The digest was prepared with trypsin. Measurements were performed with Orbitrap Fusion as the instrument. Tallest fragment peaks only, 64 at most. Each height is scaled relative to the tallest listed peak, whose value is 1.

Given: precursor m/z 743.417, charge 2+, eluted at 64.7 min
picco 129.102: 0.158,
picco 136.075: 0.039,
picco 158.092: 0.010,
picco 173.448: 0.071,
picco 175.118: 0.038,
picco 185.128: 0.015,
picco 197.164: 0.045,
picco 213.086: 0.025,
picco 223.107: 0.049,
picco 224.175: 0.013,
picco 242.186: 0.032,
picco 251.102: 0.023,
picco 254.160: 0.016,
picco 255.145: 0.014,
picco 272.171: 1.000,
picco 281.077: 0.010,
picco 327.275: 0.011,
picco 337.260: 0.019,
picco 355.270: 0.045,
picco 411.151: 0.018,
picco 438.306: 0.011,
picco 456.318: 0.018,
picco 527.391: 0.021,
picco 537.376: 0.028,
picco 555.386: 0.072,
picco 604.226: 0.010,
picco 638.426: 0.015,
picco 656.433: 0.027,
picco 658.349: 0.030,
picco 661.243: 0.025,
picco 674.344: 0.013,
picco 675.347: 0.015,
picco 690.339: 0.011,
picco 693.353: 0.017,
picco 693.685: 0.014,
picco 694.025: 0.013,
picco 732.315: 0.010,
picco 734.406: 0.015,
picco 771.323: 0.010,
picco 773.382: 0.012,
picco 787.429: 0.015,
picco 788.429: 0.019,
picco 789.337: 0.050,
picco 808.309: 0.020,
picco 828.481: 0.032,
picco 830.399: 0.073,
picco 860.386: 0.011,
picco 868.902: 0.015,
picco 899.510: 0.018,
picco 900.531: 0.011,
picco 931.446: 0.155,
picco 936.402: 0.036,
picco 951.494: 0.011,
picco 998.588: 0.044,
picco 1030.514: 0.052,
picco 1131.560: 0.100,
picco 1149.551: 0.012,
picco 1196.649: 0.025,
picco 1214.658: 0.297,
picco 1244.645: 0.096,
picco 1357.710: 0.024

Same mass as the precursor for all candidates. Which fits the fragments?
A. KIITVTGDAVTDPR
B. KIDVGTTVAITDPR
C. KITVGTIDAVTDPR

A, i.e. KIITVTGDAVTDPR. For the b and y ions, the match counts are 18 for A, 7 for B and 11 for C.

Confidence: secure, 99%
Fragment ions:
| m/z | ion |
|---|---|
| 272.171 | y2 |
| 1214.658 | b12 |
| 931.446 | y9 |
| 1131.560 | y11 |
| 1244.645 | y12 |
| 830.399 | y8 |
| 555.386 | b5 |
| 1030.514 | y10 |
| 355.270 | b3 |
| 998.588 | b10 |
| 175.118 | y1 |
| 828.481 | b8 |
| 242.186 | b2 |
| 658.349 | y6 |
| 537.376 | b5-H2O |
| 656.433 | b6 |
| 1196.649 | b12-H2O |
| 213.086 | internal DP |
| 527.391 | a5 |
| 337.260 | b3-H2O |
| 456.318 | b4 |
| 899.510 | b9 |
| 254.160 | y2-H2O |
| 734.406 | p-H2O++ |
| 638.426 | b6-H2O |
| 255.145 | y2-NH3 |
| 224.175 | b2-H2O |
| 773.382 | y7 |
| 327.275 | a3 |
| 438.306 | b4-H2O |
| 158.092 | y1-NH3 |